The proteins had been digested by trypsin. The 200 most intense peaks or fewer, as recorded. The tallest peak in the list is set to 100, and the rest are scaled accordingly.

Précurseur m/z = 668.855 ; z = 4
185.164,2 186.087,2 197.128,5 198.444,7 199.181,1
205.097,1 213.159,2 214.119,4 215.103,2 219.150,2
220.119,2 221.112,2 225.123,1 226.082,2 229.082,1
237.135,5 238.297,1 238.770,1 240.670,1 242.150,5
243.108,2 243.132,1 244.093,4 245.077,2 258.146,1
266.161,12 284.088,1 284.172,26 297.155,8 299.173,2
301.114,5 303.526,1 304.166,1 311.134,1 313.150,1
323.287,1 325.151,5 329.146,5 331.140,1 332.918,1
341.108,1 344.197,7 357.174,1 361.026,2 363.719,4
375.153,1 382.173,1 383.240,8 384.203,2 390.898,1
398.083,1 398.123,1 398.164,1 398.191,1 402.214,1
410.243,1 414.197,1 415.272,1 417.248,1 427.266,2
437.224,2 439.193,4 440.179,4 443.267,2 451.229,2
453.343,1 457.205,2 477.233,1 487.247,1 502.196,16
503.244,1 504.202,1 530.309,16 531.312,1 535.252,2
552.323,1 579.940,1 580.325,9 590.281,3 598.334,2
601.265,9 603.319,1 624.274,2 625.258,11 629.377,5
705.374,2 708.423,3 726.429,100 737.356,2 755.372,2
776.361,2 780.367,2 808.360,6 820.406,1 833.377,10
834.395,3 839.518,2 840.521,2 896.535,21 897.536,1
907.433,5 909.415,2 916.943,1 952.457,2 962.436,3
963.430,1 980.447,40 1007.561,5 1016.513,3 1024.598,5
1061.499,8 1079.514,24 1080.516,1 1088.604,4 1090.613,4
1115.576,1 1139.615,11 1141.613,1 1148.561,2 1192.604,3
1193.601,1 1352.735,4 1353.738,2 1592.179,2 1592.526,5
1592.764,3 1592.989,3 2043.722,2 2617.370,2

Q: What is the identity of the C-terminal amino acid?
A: K = lysine.

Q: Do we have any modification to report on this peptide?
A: No modification to report.

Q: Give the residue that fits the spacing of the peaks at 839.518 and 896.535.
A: That is a gap of 57.017, so it matches glycine (G) (residue mass 57.021).

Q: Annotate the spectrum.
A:
y2 +HK: 284.17
y3 +V: 383.24
y4 +F: 530.31
y5 +V: 629.38
y6 +P: 726.43
y6 2+: 363.72
y7 +L: 839.52
y8 +G: 896.54
y9 +Q: 1024.60
y10 +D: 1139.62
y13 +GGV: 1352.74
b4: 375.15
b5 +K: 503.24
b6 +S: 590.28
b7 +W: 776.36
b8 +G: 833.38
b9 +F: 980.45
b10 +V: 1079.51
b11 +L: 1192.60
y2-H2O: 266.16
y9-NH3: 1007.56
b9-H2O: 962.44
b10-H2O: 1061.50
a9: 952.46
int(VL-CO): 185.16
int(QG): 186.09
int(PV): 197.13
int(GF): 205.10
int(VL): 213.16
int(GGV): 214.12
int(VD): 215.10
int(VH): 237.14
int(LQ): 242.15
int(QGG): 243.11
int(DQ): 244.09
int(LQG): 299.17
int(DQG): 301.11
int(GFV): 304.17
int(GGVD): 329.15
int(SWG): 331.14
int(PVF): 344.20
int(FVH): 384.20
int(KSW): 402.21
int(DQGL): 414.20
int(GFVL): 417.25
int(PVFV): 443.27
int(PVFVH): 580.33
y4 M+1: 531.31
y7 M+1: 840.52
y8 M+1: 897.54
b10 M+1: 1080.52
b11 M+1: 1193.60
y13 M+1: 1353.74

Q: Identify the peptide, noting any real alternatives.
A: ATSDKSWGFVLQGGVDQGLPVFVHK
Match probability: 0.99

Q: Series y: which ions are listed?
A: y2, y3, y4, y5, y6, y7, y8, y9, y10 and y13.

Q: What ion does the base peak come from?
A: The peak at m/z 726.429 comes from y6, that is, the last 6 residues (PVFVHK), charge 1+.

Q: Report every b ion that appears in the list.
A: b4, b5, b6, b7, b8, b9, b10 and b11.